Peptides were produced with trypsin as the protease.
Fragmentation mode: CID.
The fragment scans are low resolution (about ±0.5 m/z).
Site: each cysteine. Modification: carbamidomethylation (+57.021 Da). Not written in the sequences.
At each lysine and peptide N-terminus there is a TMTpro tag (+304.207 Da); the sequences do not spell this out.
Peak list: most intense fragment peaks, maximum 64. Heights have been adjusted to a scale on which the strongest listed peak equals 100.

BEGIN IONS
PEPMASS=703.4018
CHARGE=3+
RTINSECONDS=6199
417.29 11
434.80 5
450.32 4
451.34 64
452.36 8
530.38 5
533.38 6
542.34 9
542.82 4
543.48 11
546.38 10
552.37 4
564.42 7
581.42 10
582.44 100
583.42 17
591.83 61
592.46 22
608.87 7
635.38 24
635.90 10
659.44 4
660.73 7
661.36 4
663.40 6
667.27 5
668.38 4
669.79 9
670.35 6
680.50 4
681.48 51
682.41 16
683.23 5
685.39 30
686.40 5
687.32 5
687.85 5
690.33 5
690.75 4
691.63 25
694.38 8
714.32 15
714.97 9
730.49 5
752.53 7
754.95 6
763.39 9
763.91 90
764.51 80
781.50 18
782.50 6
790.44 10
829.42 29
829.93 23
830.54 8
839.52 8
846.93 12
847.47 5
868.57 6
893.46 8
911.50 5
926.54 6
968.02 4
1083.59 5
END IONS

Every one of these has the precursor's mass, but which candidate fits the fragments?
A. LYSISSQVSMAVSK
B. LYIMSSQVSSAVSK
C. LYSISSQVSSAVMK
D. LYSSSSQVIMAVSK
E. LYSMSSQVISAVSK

Select C (LYSISSQVSSAVMK). Tally of matched b and y ions: 9 for A, 4 for B, 12 for C, 6 for D and 4 for E.

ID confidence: 0.99
Assigned peaks:
451.34	y1
452.36	y1 iso1
542.34	b7++
581.42	b2
582.44	y2
583.42	y2 iso1
591.83	b8++
635.38	b9++
681.48	y3
682.41	y3 iso1
714.32	b11++
752.53	y4
763.91	b12++
781.50	b4
782.50	b4 iso1
829.42	b13++
839.52	y5
868.57	b5
926.54	y6
1083.59	b7